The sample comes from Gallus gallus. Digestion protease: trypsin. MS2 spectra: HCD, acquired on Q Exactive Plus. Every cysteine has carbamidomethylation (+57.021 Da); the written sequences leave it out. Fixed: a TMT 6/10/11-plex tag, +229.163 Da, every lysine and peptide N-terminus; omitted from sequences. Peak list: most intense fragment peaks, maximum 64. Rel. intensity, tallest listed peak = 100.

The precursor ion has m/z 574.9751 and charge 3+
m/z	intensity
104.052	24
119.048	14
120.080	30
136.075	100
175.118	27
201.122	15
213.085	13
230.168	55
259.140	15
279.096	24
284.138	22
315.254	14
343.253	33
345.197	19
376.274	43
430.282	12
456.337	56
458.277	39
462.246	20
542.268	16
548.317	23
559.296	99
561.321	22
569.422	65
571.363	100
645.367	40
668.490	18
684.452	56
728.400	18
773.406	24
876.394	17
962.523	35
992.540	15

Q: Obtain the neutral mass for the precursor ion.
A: 1721.903 Da, the result of (m/z minus 1.00728) times 3.

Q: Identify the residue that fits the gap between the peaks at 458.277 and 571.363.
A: The gap comes to 113.086. The residue that fits is leucine or isoleucine (L/I), residue mass 113.084.

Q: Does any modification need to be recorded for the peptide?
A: No, none.

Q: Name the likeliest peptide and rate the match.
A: DLLLYDAMPWTR
Conf.: almost certain
Close rivals: -

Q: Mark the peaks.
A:
- 175.118: y1
- 462.246: y3
- 559.296: y4
- 876.394: y7
- 345.197: b1
- 458.277: b2
- 571.363: b3
- 684.452: b4
- 962.523: b6
- 259.140: y2-NH3
- 542.268: y4-NH3
- 430.282: a2
- 279.096: internal-YD
- 284.138: internal-PW
- 104.052: imm M
- 136.075: imm Y
- 230.168: whole tag

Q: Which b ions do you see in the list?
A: b1, b2, b3, b4 and b6.